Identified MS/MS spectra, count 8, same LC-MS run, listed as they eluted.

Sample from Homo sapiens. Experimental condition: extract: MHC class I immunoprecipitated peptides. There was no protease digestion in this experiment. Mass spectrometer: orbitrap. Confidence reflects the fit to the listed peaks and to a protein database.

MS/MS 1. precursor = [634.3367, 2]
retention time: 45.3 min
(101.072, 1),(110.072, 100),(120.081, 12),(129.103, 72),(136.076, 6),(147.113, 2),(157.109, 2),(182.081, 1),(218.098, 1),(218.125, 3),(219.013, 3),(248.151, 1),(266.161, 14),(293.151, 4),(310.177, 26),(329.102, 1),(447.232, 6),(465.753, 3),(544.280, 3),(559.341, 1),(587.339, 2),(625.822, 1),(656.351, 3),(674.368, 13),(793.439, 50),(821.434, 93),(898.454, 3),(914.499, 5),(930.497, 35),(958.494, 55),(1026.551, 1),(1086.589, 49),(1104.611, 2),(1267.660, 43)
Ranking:
- RVMTVSFHKY, probability 99%
Formula: C58H90N16O14S
Fragment matches:
  182.081 y1 +Y
  310.177 y2 +K
  447.232 y3 +H
  587.339 b5
  674.368 b6 +S
  821.434 b7 +F
  958.494 b8 +H
  1086.589 b9 +K
  293.151 y2-NH3
  656.351 b6-H2O
  559.341 a5
  793.439 a7
  930.497 a8
  625.822 p-NH3(2+)
  1267.660 p
  266.161 internal HK
  110.072 immonium H
  120.081 immonium F
  136.076 immonium Y

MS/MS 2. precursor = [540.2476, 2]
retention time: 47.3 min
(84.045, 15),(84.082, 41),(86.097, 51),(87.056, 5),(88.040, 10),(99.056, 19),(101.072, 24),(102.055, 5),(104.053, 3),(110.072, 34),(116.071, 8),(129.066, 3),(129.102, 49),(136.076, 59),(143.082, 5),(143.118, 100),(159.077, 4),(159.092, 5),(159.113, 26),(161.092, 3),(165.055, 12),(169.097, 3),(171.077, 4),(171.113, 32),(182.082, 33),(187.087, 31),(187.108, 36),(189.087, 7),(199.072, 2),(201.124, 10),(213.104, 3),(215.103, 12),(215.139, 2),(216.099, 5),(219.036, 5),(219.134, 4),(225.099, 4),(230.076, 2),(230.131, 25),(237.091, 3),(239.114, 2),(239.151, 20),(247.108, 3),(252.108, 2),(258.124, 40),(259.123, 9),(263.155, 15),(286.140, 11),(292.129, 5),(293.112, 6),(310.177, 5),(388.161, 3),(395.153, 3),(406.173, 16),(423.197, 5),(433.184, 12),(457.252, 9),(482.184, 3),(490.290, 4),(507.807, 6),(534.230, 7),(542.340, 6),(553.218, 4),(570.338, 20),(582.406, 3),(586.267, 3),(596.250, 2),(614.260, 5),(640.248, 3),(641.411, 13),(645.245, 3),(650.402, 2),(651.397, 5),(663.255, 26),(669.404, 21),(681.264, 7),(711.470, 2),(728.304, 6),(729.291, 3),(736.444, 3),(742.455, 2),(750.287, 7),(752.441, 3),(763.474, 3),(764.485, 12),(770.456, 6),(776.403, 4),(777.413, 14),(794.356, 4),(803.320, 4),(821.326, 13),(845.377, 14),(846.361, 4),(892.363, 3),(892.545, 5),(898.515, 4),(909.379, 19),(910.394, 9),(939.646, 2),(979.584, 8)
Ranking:
- AVDLM[Oxidation]THNY, probability 99%
Formula: C46H70N12O16S
Species: Homo sapiens
Fragment matches:
  182.082 y1 +Y
  433.184 y3 +HN
  534.230 y4 +T
  681.264 y5 +M[Oxidation]
  794.356 y6 +L
  909.379 y7 +D
  171.113 b2 +AV
  286.140 b3 +D
  663.255 y5-H2O
  845.377 y7-CH4SO
  143.118 a2
  86.097 immonium L/I
  87.056 immonium N
  88.040 immonium D
  104.053 immonium M
  110.072 immonium H
  136.076 immonium Y
Likely co-fragmented peptide: RTAQIVTQY, charge 2, m/z 540.30; its peaks: b4 457.252, b5 570.338, b6 669.404, b7 770.456, b8 898.515

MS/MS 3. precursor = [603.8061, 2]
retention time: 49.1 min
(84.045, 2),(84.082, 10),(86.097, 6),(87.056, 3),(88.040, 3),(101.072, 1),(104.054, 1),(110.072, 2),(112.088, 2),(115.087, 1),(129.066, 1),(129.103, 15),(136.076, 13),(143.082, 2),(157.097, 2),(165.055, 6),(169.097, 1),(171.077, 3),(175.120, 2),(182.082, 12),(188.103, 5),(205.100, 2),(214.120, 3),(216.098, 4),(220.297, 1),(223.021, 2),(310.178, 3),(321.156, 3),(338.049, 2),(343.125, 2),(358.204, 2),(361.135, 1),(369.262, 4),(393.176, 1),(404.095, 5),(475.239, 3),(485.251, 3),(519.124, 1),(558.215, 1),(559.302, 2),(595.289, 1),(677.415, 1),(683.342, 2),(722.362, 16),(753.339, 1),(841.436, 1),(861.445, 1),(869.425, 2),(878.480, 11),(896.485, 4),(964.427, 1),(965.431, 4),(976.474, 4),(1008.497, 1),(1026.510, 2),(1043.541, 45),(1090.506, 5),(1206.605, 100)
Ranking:
- VNDRPTWRY, probability 99%
Formula: C54H79N17O15
Species: Homo sapiens
Fragment matches:
  182.082 y1 +Y
  722.362 y5
  878.480 y6 +R
  214.120 b2 +VN
  485.251 b4 +DR
  683.342 b6 +PT
  869.425 b7 +W
  321.156 y2-NH3
  861.445 y6-NH3
  976.474 y7-NH3
  1090.506 y8-NH3
  1008.497 b8-NH3
  841.436 a7
  595.289 p-NH3(2+)
  1206.605 p
  87.056 immonium N
  88.040 immonium D
  112.088 immonium R-NH3
  136.076 immonium Y

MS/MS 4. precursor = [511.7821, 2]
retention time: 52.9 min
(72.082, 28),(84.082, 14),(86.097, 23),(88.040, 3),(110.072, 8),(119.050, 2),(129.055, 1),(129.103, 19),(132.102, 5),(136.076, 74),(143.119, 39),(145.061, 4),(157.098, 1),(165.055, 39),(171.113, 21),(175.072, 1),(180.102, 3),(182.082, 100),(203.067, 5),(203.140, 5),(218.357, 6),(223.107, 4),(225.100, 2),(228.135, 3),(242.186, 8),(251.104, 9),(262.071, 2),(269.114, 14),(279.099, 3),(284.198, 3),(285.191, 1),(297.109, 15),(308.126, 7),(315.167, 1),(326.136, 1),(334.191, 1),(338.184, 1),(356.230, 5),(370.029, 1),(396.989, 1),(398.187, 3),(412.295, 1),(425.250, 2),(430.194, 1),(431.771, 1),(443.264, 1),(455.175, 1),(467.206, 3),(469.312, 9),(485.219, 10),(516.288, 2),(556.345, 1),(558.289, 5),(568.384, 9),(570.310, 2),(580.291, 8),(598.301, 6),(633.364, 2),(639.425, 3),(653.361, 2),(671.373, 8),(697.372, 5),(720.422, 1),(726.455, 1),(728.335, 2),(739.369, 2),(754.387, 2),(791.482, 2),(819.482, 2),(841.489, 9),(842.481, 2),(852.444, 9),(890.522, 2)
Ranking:
- AVLKGVASDY, probability 99%
Formula: C46H75N11O15
Species: Homo sapiens
Fragment matches:
  182.082 y1 +Y
  297.109 y2 +D
  455.175 y4 +AS
  739.369 y7 +KGV
  852.444 y8 +L
  171.113 b2 +AV
  284.198 b3 +L
  412.295 b4 +K
  469.312 b5 +G
  568.384 b6 +V
  639.425 b7 +A
  726.455 b8 +S
  841.489 b9 +D
  279.099 y2-H2O
  143.119 a2
  129.103 internal GV-CO
  157.098 internal GV
  175.072 internal SD-CO
  203.067 internal SD
  228.135 internal GVA
  242.186 internal LK
  285.191 internal KGV
  315.167 internal GVAS
  356.230 internal KGVA
  72.082 immonium V
  84.082 immonium K-NH3
  86.097 immonium L/I
  88.040 immonium D
  136.076 immonium Y
Likely co-fragmented peptide: LM[Oxidation]HSIVGSY, charge 2, m/z 511.75; its peaks: y2 269.114, y3 326.136, b3 398.187, b4 485.219, b5 598.301, b6 697.372

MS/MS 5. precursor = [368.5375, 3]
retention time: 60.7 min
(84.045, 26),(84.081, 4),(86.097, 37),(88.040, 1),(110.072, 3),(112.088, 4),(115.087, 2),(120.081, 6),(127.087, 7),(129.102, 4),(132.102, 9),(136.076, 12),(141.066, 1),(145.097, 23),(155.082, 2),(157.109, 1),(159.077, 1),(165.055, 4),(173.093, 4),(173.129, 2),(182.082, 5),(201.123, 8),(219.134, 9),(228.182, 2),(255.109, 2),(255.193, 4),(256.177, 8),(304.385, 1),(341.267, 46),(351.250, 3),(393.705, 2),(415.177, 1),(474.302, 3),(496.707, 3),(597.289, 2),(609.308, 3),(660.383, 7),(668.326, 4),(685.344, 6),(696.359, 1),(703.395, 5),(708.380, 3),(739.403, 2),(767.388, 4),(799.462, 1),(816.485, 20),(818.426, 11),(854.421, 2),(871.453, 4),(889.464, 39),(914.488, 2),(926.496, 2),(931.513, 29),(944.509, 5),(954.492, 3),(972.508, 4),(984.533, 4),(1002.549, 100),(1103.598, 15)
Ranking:
- TADRWRVSL, probability 99%
Formula: C48H78N16O14
Species: Homo sapiens
Fragment matches:
  132.102 y1 +L
  219.134 y2 +S
  474.302 y4 +RV
  660.383 y5 +W
  816.485 y6 +R
  931.513 y7 +D
  1002.549 y8 +A
  173.093 b2 +TA
  393.705 b6(2+)
  972.508 b8 +VS
  201.123 y2-H2O
  799.462 y6-NH3
  914.488 y7-NH3
  984.533 y8-H2O
  155.082 b2-H2O
  954.492 b8-H2O
  145.097 a2
  944.509 a8
  1103.598 p
  228.182 internal RV-CO
  256.177 internal RV
  86.097 immonium L/I
  88.040 immonium D
  112.088 immonium R-NH3

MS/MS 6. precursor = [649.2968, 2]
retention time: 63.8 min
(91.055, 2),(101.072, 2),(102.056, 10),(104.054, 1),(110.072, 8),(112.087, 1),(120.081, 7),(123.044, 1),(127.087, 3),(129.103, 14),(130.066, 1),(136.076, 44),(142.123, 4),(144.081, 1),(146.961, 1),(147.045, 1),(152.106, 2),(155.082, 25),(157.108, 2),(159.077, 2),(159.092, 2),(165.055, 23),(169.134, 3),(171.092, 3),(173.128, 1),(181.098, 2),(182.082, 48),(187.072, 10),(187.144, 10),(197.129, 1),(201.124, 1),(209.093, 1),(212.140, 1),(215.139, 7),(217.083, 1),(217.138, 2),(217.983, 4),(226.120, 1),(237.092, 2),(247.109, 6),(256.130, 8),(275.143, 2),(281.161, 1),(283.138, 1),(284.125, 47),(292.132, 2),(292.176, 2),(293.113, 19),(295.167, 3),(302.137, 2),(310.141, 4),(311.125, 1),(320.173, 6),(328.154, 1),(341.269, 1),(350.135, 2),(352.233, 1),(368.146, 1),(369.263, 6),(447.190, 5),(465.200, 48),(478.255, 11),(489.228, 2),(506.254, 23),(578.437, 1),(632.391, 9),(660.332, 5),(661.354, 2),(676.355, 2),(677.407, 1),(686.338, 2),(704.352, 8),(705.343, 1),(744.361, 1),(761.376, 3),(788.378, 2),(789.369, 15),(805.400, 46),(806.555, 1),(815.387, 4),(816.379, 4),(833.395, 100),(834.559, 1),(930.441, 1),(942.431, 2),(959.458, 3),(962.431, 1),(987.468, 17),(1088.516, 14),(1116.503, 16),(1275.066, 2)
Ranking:
- RYWPTEPGEY, probability 99%
Formula: C61H80N14O18
Species: Homo sapiens
Fragment matches:
  182.082 y1 +Y
  311.125 y2 +E
  368.146 y3 +G
  465.200 y4 +P
  320.173 b2 +RY
  506.254 b3 +W
  704.352 b5 +PT
  833.395 b6 +E
  930.441 b7 +P
  987.468 b8 +G
  1116.503 b9 +E
  293.113 y2-H2O
  350.135 y3-H2O
  447.190 y4-H2O
  489.228 b3-NH3
  686.338 b5-H2O
  815.387 b6-H2O
  816.379 b6-NH3
  292.176 a2
  478.255 a3
  676.355 a5
  805.400 a6
  1088.516 a9
  127.087 internal PG-CO
  155.082 internal PG
  159.077 internal GE-CO
  187.072 internal GE
  284.125 internal EPG
  102.056 immonium E
  112.087 immonium R-NH3
  136.076 immonium Y
  159.092 immonium W

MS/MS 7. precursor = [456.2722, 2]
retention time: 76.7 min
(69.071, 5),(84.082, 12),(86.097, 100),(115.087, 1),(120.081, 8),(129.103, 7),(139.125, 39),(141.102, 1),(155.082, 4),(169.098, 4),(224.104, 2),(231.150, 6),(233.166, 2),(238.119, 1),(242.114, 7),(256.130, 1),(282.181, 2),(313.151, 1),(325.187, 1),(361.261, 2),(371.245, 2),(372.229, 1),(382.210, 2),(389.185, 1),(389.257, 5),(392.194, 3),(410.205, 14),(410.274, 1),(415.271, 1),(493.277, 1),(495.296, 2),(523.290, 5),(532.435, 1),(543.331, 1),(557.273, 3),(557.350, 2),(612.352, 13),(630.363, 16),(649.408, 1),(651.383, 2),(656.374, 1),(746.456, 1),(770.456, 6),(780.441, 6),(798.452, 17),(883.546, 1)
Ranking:
- LAPSGPKGGK, probability 85%
- LFYVKKN, probability 10%
The evidence is split between these peptides.
Formula: C40H70N12O12
Species: Homo sapiens
Fragment matches (first sequence):
  389.257 y4
  543.331 y6 +GP
  630.363 y7 +S
  798.452 y9 +AP
  282.181 b3 +LAP
  523.290 b6 +SGP
  651.383 b7 +K
  129.103 y1-H2O
  371.245 y4-H2O
  372.229 y4-NH3
  612.352 y7-H2O
  780.441 y9-H2O
  495.296 a6
  141.102 internal AP-CO
  155.082 internal GP
  169.098 internal AP
  224.104 internal PSG-H2O
  238.119 internal APS-H2O
  242.114 internal PSG
  256.130 internal APS
  313.151 internal APSG
  84.082 immonium K-NH3
  86.097 immonium L/I

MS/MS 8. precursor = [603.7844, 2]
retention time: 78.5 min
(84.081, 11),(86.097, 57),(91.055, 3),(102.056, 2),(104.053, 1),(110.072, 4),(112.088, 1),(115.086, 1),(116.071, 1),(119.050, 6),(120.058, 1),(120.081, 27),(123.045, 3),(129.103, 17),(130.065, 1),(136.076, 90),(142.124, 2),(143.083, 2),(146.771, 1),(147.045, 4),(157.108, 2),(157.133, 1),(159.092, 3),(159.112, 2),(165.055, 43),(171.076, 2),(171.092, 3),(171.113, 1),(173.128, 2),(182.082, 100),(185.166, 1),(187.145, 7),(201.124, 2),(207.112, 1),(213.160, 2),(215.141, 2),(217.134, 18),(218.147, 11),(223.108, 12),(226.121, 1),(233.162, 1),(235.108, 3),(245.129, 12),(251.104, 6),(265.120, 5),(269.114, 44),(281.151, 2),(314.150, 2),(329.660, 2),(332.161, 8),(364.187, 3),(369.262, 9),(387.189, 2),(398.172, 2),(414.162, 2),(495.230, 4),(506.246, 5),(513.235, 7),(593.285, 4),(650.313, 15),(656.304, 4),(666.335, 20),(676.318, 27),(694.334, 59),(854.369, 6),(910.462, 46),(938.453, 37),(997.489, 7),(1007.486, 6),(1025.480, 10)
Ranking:
- RWYSTPFSY, probability 99%
Formula: C59H75N13O15
Species: Homo sapiens
Fragment matches:
  182.082 y1 +Y
  269.114 y2 +S
  513.235 y4 +PF
  593.285 b4
  694.334 b5 +T
  938.453 b7 +PF
  1025.480 b8 +S
  251.104 y2-H2O
  398.172 y3-H2O
  495.230 y4-H2O
  676.318 b5-H2O
  387.189 b6-H2O(2+)
  666.335 a5
  910.462 a7
  997.489 a8
  207.112 internal FS-CO
  217.134 internal PF-CO
  235.108 internal FS
  245.129 internal PF
  314.150 internal PFS-H2O
  332.161 internal PFS
  112.088 immonium R-NH3
  120.081 immonium F
  136.076 immonium Y
  159.092 immonium W